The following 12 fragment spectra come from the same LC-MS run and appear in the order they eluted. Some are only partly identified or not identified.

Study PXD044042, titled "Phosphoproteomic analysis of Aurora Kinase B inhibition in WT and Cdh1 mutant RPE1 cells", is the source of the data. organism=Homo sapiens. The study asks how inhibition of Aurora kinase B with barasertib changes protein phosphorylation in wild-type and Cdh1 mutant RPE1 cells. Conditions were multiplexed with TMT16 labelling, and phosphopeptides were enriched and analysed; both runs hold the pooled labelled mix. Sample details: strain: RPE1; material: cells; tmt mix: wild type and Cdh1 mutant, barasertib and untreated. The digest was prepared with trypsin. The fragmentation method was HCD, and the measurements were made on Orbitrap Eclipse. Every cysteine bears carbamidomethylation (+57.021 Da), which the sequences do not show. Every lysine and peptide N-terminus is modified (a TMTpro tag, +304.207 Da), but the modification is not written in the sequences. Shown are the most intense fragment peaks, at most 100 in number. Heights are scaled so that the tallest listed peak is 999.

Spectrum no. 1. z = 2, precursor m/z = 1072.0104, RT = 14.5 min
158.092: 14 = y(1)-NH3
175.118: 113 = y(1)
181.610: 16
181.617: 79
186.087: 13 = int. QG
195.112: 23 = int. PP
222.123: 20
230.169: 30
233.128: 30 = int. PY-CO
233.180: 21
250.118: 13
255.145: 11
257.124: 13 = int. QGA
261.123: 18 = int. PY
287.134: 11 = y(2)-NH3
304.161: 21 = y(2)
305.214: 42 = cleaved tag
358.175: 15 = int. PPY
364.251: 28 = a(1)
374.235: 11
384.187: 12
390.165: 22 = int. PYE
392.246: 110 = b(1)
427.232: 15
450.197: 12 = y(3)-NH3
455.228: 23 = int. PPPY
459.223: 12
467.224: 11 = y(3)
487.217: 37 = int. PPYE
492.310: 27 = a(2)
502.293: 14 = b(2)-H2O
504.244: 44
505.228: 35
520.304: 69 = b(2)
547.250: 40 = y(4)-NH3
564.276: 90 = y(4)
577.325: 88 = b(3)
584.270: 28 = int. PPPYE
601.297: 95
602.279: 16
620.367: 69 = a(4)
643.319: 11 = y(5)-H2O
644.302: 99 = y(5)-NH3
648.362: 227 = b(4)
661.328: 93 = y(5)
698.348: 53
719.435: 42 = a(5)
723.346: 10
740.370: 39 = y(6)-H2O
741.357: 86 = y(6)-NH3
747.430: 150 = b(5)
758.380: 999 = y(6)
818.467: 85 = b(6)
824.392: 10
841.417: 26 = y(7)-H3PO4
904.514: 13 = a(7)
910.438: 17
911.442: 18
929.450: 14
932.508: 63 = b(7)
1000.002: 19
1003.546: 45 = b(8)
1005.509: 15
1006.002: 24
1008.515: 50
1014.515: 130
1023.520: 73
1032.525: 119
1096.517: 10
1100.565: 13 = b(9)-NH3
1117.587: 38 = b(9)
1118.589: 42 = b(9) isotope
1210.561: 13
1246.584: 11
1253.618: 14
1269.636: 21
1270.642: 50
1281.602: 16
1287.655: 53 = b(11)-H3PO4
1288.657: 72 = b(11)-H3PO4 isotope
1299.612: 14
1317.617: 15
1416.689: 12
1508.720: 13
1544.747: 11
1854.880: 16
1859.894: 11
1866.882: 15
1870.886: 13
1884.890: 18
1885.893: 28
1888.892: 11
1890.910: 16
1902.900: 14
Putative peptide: SQGAVANANST(+79.97)PPPYER
Estimated confidence: strong, 95%
Also possible: none found
Modified residues: phosphorylation on T11 | Backbone bonds with an ion: 15 of 16 | Protein's organism: Homo sapiens

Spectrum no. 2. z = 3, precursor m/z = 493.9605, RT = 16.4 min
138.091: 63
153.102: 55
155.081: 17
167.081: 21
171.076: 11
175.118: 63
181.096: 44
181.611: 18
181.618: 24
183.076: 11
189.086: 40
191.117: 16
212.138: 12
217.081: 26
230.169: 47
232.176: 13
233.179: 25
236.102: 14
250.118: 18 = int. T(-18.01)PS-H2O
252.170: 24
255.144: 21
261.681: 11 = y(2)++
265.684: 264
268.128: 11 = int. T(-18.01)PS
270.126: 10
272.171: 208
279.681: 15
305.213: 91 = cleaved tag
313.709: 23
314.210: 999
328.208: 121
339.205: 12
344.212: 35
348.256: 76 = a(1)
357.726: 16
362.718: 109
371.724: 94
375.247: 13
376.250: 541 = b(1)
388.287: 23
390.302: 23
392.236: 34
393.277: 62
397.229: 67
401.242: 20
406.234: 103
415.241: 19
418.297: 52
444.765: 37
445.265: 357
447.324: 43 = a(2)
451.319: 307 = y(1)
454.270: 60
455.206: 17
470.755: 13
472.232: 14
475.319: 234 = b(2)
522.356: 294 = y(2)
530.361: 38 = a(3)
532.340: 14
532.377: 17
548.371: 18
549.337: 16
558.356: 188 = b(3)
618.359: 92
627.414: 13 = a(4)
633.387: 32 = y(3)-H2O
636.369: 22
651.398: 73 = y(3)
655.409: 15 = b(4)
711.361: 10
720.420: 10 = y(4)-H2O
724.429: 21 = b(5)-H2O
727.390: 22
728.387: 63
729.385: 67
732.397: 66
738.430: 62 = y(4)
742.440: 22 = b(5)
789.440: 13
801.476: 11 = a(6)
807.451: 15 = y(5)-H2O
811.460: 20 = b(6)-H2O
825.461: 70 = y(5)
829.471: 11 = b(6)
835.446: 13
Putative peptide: AVT(-18.01)PSSEAK
Estimated confidence: strong, 90%
Also possible: none found
Modified residues: dehydration on T3 | Backbone bonds with an ion: 8 of 8 | Protein's organism: Homo sapiens

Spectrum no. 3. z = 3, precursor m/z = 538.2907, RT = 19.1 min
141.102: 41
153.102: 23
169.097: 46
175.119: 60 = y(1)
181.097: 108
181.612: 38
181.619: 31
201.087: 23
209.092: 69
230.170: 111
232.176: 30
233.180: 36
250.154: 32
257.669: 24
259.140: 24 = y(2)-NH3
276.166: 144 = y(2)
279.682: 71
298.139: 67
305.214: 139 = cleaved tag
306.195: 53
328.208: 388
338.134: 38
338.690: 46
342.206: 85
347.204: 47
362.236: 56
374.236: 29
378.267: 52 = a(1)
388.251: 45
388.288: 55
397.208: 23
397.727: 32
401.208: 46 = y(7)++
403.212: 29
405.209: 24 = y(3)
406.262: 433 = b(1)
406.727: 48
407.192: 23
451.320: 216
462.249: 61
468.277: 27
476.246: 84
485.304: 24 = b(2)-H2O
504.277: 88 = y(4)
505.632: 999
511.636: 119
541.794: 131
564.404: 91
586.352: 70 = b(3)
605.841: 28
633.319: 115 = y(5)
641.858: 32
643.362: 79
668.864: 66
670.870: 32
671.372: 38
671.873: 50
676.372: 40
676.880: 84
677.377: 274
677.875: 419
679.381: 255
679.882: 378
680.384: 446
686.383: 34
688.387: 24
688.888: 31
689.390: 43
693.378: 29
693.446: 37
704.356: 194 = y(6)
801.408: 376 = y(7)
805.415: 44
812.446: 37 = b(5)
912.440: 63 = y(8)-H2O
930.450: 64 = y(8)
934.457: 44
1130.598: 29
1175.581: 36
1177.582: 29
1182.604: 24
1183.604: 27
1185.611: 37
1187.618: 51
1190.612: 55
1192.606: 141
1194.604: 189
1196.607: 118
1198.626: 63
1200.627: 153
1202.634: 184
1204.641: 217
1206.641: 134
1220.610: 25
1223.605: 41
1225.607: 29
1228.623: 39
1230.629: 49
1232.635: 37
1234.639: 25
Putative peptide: TPT(-18.01)PEPAEVETR
Estimated confidence: very weak, 30%
Also possible: T(-18.01)PTPEPAEVETR - very weak, 5%
Too few site-determining ions to place the modification firmly.

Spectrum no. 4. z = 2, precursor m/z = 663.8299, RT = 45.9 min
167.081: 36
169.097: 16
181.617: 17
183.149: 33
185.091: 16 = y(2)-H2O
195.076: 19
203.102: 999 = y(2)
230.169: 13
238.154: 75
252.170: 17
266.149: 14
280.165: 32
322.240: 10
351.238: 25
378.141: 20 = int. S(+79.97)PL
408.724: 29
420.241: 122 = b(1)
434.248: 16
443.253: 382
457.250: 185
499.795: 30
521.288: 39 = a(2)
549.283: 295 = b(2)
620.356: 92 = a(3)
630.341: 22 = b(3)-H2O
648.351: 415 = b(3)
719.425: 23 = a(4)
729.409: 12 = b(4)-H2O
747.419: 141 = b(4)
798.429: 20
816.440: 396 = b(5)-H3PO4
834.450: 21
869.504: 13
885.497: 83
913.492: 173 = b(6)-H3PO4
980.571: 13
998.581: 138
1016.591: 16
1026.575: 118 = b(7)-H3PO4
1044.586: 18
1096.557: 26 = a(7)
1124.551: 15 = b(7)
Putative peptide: DEVVS(+79.97)PLPS
Estimated confidence: very strong, 99%
Also possible: none found
Modified residues: phosphorylation on S5 | Backbone bonds with an ion: 5 of 8 | Protein's organism: Homo sapiens

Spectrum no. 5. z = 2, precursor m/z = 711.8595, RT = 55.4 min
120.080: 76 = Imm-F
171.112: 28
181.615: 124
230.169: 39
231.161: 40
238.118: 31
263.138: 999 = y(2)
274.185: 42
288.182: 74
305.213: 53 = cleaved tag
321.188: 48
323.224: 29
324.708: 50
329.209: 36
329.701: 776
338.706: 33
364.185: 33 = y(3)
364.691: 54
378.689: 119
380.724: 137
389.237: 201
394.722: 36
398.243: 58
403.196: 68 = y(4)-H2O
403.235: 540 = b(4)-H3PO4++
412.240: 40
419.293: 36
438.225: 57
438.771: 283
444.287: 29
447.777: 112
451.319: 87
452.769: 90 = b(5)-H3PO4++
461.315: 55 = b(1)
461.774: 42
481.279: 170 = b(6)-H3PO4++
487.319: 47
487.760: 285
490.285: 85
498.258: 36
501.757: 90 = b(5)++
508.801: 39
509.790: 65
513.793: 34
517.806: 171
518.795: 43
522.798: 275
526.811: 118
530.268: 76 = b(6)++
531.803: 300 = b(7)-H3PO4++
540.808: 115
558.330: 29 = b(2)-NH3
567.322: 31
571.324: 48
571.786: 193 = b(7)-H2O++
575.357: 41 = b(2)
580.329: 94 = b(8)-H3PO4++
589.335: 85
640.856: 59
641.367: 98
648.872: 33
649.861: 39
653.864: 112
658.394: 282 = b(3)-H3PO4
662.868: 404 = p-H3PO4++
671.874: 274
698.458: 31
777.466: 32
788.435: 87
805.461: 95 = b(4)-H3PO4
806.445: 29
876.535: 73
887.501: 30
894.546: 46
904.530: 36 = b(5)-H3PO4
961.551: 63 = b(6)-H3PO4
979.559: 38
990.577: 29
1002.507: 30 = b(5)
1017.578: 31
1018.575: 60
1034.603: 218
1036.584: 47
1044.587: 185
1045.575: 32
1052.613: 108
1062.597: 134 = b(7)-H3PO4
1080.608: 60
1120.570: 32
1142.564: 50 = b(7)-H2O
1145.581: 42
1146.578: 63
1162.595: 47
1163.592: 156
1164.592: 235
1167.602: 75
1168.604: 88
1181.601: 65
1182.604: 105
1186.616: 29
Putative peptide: RNT(+79.97)FVGTPF
Estimated confidence: very strong, 99%
Also possible: none found
Modified residues: phosphorylation on T3 | Backbone bonds with an ion: 5 of 8

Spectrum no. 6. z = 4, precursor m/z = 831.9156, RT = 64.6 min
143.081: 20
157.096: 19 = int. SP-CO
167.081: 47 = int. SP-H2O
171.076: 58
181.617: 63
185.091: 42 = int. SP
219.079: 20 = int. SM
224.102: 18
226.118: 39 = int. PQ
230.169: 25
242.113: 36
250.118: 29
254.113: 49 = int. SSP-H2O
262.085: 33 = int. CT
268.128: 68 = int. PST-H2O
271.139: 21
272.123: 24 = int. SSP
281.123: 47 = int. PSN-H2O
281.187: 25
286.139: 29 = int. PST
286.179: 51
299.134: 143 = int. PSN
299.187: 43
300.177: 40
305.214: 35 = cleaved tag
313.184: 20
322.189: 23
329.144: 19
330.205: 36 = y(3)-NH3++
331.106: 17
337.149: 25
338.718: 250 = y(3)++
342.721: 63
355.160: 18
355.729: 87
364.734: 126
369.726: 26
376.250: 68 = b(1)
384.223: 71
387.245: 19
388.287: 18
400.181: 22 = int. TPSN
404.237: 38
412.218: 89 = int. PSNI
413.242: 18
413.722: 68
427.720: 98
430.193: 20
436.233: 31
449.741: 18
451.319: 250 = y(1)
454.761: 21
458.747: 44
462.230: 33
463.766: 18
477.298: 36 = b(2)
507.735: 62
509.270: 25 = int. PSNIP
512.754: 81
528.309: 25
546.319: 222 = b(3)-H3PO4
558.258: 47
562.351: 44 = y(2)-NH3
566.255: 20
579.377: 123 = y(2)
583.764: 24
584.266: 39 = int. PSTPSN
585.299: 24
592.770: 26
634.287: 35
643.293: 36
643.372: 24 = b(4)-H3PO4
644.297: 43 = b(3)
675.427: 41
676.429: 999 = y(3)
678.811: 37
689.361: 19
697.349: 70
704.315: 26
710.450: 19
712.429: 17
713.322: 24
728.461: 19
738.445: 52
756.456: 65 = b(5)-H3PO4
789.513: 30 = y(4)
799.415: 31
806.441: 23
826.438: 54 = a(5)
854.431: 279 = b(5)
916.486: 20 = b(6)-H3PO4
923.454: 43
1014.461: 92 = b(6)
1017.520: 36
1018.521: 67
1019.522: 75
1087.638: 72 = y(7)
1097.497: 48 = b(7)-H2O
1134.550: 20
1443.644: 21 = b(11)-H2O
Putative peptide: ATS(+79.97)PLCTSTASMVSSSPSTPSNIPQK
Estimated confidence: strong, 90%
Also possible: none found
Modified residues: phosphorylation on S3 | Backbone bonds with an ion: 10 of 25 | Protein's organism: Homo sapiens

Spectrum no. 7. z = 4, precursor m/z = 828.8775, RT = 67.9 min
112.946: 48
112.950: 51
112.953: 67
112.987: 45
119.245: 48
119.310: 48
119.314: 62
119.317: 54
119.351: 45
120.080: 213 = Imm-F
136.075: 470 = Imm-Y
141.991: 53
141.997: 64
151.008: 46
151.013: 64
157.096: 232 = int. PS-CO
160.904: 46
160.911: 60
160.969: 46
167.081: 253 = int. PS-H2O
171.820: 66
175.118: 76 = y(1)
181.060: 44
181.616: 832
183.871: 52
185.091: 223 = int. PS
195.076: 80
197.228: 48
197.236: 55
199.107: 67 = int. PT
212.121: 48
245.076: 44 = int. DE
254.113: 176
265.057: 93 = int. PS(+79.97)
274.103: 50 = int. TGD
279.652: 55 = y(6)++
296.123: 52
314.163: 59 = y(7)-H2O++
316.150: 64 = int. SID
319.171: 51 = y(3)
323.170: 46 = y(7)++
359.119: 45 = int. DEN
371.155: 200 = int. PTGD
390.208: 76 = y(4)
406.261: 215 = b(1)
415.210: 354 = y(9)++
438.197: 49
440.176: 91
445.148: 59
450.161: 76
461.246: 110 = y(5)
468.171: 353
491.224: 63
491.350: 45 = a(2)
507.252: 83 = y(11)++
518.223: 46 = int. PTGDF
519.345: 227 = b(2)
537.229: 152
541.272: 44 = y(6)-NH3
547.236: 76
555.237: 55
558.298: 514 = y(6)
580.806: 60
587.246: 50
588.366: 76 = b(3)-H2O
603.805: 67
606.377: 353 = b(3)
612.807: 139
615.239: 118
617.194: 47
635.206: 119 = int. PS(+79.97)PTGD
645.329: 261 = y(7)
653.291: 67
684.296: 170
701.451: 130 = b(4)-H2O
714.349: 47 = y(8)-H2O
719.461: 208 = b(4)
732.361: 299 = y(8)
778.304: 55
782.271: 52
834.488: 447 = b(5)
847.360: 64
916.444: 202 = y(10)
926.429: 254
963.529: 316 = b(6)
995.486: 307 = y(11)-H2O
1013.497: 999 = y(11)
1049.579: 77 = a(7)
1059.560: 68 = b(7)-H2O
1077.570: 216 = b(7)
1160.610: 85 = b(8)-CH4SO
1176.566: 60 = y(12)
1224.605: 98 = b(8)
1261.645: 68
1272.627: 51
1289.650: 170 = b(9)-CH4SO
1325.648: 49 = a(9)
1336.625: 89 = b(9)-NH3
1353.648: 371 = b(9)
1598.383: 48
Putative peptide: TISIDENM(+15.99)EPS(+79.97)PTGDFYPSPSSPAAGSR with an M+2 precursor
Estimated confidence: strong, 85%
Also possible: TISIDENM(+15.99)EPSPT(+79.97)GDFYPSPSSPAAGSR with an M+2 precursor - very weak, 10%
Too few site-determining ions to place the modification firmly.
Modified residues: oxidation on M8 and phosphorylation on S11 | Backbone bonds with an ion: 20 of 27 | Protein's organism: Homo sapiens

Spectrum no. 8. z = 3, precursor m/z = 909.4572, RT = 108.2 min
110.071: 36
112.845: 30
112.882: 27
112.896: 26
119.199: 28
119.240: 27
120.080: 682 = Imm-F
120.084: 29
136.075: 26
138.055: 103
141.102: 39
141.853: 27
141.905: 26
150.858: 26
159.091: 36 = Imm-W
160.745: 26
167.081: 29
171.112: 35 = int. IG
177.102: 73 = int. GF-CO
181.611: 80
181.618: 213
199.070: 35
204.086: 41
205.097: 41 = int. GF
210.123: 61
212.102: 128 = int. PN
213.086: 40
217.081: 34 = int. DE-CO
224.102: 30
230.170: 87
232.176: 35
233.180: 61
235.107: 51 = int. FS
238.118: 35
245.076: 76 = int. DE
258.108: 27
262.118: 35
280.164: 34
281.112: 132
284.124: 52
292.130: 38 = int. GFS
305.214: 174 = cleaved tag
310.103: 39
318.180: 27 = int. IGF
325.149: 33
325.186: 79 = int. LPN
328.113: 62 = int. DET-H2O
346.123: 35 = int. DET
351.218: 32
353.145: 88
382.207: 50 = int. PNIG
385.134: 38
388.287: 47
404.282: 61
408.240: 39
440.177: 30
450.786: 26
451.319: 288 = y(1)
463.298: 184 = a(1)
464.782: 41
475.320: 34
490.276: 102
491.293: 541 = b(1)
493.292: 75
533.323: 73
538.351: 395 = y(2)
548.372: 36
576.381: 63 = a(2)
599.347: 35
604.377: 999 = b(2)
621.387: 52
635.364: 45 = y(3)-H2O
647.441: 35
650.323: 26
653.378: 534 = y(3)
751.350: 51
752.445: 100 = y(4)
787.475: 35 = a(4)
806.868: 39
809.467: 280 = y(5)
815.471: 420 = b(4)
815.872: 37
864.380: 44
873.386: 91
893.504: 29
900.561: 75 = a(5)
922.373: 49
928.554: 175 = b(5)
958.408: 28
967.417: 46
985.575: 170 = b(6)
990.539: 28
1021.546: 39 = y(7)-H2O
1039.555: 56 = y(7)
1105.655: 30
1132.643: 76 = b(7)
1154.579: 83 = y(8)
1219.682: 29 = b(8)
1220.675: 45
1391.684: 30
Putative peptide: WLPNIGFSS(+79.97)SVDETGVDSK
Estimated confidence: weak, 40%
Also possible: WLPNIGFSSS(+79.97)VDETGVDSK - very weak, 35%; WLPNIGFS(+79.97)SSVDETGVDSK - very weak, 20%
Too few site-determining ions to place the modification firmly.
Protein's organism: Homo sapiens

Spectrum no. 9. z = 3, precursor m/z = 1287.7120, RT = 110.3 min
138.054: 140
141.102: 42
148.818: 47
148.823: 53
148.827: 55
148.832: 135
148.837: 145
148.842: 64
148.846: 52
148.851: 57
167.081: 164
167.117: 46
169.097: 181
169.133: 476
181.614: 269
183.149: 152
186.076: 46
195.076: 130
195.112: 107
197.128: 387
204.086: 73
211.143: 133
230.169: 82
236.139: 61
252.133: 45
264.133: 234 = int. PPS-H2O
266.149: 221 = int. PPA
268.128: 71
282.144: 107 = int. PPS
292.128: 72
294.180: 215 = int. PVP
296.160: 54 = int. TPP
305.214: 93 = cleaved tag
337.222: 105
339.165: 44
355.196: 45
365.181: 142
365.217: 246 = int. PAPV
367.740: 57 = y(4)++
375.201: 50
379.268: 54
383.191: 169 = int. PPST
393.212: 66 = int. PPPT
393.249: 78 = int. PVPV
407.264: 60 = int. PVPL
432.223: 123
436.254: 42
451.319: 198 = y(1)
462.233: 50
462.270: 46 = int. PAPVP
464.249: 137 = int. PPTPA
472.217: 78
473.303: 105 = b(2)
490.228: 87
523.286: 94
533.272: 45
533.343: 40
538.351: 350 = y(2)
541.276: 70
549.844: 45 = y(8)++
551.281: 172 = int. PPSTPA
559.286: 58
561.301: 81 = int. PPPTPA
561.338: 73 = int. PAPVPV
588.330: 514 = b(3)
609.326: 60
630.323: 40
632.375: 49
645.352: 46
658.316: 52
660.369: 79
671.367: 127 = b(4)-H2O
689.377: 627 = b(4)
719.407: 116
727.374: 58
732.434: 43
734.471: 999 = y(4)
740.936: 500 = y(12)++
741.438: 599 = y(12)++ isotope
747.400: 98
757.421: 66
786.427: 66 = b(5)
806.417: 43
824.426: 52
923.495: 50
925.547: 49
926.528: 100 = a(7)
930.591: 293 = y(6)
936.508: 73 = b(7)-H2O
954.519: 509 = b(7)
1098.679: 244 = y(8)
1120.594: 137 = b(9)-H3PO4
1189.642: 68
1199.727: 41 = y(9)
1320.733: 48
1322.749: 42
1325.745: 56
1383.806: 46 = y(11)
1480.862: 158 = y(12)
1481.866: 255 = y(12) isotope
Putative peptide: PADTPPAPS(+79.97)PPPTPAPVPVPLPPSTPAPVPVSK
Estimated confidence: strong, 90%
Also possible: none found
Modified residues: phosphorylation on S9 | Backbone bonds with an ion: 13 of 32 | Protein's organism: Homo sapiens

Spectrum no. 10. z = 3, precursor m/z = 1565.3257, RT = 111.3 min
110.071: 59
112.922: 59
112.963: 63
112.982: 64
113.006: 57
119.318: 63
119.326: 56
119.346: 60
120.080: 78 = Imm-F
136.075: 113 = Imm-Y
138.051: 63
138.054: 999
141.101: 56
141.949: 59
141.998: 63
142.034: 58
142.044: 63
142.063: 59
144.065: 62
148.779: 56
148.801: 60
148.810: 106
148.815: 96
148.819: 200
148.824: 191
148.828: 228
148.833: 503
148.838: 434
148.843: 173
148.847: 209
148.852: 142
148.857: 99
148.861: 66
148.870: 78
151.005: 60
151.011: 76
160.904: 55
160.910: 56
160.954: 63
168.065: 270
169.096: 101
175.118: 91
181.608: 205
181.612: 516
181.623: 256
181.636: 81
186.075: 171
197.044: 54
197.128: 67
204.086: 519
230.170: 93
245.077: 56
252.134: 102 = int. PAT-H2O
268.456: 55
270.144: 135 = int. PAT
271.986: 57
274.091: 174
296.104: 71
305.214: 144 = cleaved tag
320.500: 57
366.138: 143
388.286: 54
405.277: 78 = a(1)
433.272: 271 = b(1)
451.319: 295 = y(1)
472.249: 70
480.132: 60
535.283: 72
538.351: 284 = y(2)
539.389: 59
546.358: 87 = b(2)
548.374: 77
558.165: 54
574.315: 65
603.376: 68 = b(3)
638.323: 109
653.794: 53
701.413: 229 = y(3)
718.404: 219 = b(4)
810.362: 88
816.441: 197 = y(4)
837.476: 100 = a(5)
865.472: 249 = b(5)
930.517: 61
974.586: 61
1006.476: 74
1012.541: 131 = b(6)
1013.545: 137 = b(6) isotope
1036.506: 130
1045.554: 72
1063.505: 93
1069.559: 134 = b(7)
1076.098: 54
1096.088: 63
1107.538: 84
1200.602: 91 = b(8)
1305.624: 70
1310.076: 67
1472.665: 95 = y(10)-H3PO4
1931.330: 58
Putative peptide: QLGDFFGMSNSYAECYPATM(+15.99)DDMAVDS(+79.97)DEEVDYSK with an M+2 precursor
Estimated confidence: very weak, 25%
Also possible: QLGDFFGMS(+79.97)NSYAECYPATMDDM(+15.99)AVDSDEEVDYSK with an M+2 precursor - very weak, 15%; QLGDFFGMS(+79.97)NSYAECYPATM(+15.99)DDMAVDSDEEVDYSK with an M+2 precursor - very weak, 15%; QLGDFFGMSNS(+79.97)YAECYPATM(+15.99)DDMAVDSDEEVDYSK with an M+2 precursor - very weak, 10%
Too few site-determining ions to place the modification firmly.

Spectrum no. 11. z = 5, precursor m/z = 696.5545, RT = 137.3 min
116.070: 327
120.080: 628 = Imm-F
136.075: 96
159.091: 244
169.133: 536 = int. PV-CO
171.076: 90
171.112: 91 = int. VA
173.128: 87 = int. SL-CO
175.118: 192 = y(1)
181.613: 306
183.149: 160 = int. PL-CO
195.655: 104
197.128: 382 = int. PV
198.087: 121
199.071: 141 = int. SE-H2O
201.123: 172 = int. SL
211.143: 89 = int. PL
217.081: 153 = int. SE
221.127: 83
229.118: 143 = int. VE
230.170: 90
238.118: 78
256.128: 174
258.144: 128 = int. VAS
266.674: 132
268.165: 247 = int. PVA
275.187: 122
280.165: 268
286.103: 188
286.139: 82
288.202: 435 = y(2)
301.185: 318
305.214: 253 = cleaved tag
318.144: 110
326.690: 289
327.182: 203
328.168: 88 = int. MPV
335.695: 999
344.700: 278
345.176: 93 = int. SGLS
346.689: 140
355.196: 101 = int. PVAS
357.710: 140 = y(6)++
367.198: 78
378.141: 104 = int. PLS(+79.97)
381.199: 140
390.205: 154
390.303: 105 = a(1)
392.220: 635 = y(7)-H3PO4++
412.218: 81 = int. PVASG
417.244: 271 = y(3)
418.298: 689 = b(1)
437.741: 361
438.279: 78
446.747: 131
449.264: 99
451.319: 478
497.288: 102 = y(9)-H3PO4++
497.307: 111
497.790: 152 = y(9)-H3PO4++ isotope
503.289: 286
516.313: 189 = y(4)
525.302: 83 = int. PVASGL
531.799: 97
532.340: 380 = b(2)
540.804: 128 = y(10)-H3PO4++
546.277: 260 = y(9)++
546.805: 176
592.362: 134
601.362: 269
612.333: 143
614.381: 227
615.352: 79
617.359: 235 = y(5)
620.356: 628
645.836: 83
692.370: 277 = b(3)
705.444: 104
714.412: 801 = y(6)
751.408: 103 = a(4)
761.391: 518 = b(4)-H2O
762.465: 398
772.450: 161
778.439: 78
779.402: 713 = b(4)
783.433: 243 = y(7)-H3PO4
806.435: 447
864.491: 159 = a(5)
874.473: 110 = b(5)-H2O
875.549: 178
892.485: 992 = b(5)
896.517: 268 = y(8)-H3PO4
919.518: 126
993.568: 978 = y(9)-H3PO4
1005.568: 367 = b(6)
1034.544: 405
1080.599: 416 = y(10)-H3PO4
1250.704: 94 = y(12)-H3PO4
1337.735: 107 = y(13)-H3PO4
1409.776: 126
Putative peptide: LNCSLLSSESTFMPVASGLSPLS(+79.97)PTVELR with an M+2 precursor
Estimated confidence: very strong, 99%
Also possible: none found
Modified residues: phosphorylation on S23 | Backbone bonds with an ion: 13 of 28 | Protein's organism: Homo sapiens

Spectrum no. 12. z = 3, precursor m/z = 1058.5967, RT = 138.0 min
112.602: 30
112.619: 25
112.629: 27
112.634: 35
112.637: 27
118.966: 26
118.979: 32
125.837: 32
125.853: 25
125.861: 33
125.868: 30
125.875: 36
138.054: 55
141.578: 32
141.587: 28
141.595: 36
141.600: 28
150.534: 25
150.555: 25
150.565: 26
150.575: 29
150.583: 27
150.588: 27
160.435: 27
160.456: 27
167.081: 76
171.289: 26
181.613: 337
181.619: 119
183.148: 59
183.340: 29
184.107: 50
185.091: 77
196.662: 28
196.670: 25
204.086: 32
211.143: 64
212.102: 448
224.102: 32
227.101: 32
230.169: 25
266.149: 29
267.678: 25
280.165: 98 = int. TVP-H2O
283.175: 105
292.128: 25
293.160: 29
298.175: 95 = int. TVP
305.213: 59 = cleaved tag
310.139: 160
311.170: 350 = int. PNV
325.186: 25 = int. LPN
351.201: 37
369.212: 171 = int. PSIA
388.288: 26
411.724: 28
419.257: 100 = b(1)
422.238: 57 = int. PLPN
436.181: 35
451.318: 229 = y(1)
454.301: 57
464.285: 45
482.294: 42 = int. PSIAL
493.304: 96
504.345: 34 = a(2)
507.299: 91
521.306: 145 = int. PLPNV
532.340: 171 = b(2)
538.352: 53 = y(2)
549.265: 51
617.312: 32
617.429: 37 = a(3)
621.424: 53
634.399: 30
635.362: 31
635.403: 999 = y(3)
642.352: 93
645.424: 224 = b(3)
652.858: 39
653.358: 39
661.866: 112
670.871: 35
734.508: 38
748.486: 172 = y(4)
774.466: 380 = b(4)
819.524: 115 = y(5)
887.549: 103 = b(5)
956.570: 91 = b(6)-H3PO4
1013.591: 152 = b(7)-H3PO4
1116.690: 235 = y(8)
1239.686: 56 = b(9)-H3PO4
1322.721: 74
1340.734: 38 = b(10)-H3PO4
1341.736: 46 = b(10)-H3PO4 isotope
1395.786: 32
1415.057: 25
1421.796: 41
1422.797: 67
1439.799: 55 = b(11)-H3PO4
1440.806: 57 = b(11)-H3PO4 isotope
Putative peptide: NLLEIS(+79.97)GPETVPLPNVPSIALPSK
Estimated confidence: very strong, 99%
Also possible: none found
Modified residues: phosphorylation on S6 | Backbone bonds with an ion: 11 of 23 | Protein's organism: Homo sapiens